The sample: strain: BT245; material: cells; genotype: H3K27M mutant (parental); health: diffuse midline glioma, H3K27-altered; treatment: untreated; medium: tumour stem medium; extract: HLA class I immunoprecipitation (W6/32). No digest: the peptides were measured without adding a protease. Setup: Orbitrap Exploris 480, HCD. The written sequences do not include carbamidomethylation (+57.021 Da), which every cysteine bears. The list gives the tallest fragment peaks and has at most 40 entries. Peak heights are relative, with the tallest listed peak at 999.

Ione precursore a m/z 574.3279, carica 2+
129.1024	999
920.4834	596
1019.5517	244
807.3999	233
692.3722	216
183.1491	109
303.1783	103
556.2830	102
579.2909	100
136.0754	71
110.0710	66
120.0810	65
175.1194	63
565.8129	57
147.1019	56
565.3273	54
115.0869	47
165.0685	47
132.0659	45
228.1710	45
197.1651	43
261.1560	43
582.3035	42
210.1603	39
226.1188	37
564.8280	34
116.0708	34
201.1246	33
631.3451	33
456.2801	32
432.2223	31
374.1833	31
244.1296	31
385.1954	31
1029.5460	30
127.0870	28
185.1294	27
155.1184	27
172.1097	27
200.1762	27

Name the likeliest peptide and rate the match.
KVLDIFEQR
Match probability: 0.99
Alternatives: nothing close

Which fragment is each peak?
y7 920.4834, y8 1019.5517, y6 807.3999, y5 692.3722, y2 303.1783, y4 579.2909, immonium F 120.0810, y1 175.1194, prec-NH3 2+ 565.8129, prec-H2O 2+ 565.3273, b2 228.1710, b2-H2O 210.1603, b4 456.2801, y3 432.2223, a2 200.1762

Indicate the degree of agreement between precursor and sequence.
From the calculated m/z, 574.3271, an error of +1.3 ppm follows.

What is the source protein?
Rho guanine nucleotide exchange factor 40 (ARHGEF40, Q8TER5), residues 852 to 860.

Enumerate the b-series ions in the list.
b2 and b4.